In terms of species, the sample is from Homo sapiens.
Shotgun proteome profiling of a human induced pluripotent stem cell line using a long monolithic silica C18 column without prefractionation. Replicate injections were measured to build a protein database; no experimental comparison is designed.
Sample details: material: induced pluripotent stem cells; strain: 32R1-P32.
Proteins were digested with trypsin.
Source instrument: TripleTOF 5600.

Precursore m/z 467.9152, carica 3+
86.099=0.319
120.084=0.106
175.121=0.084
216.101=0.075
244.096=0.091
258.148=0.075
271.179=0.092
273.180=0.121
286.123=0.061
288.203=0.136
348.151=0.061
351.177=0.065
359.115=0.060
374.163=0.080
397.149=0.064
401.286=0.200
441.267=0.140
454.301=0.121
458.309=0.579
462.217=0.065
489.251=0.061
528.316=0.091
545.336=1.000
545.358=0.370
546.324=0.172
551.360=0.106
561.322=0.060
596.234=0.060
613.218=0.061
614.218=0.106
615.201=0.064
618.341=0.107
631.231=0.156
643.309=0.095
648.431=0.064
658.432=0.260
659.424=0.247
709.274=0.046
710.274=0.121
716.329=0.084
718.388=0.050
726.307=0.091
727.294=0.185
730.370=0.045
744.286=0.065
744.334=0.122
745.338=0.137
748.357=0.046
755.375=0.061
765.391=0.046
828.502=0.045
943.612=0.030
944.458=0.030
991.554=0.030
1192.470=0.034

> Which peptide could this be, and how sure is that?
TNDQDGLISGILR (confident)

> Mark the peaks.
175.121 -> y1, 288.203 -> y2, 401.286 -> y3, 458.309 -> y4, 545.336 -> y5, 658.432 -> y6, 216.101 -> b2, 631.231 -> b6, 271.179 -> y2-17, 528.316 -> y5-17, 613.218 -> b6-18, 726.307 -> b7-18, 727.294 -> b7-17

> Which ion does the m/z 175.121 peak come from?
m/z 175.121 is assigned as y1, that is, the last residue (R), charge 1+.

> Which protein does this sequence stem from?
TBC1 domain family member 15 (TBC1D15, Q8TC07), residues 27 to 39.